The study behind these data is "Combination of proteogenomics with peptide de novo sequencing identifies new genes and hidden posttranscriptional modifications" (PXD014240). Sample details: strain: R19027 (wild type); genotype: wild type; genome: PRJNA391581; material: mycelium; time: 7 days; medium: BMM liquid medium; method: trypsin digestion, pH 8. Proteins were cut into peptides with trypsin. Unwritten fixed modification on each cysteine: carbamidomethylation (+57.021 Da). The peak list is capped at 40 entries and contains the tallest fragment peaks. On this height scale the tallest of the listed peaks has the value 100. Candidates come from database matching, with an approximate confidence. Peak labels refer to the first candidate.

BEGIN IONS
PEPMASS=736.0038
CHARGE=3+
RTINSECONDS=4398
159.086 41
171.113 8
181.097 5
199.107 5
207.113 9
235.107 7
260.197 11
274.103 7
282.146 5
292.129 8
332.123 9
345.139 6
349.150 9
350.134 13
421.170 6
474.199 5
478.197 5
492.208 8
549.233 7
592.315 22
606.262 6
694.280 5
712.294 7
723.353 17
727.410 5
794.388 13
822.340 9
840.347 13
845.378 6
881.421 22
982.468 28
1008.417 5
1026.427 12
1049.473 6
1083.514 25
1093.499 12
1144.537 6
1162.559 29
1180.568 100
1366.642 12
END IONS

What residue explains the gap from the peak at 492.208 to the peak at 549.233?
A residue mass of 57.021, that of glycine (G), matches the observed gap of 57.025.

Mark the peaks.
y2 = 260.197, y6 = 592.315, y7 = 723.353, y8 = 794.388, y9 = 881.421, y10 = 982.468, y11 = 1083.514, y12 = 1180.568, y13 = 1366.642, b2 = 235.107, b3 = 350.134, b4 = 421.170, b5 = 492.208, b6 = 549.233, b7 = 712.294, b8 = 840.347, b9 = 1026.427, y12-H2O = 1162.559, b3-H2O = 332.123, b5-H2O = 474.199, b7-H2O = 694.280, b8-H2O = 822.340, b9-H2O = 1008.417, a2 = 207.113, internal PT-CO = 171.113, internal PT-H2O = 181.097, internal PT = 199.107, internal SDA = 274.103, internal YQ = 292.129, internal SDAA = 345.139, internal GYQ = 349.150

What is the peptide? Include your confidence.
1) FSDAAGYQWPTTSAMGSGMKL, probability 99%

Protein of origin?
Glucose-6-phosphate 1-dehydrogenase (SMACR_04606, A0A8S8ZYY3), residues 486 to 506.

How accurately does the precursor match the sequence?
Calculation gives m/z 736.0030, hence an error of +1.1 ppm.

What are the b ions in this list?
b2, b3, b4, b5, b6, b7, b8 and b9.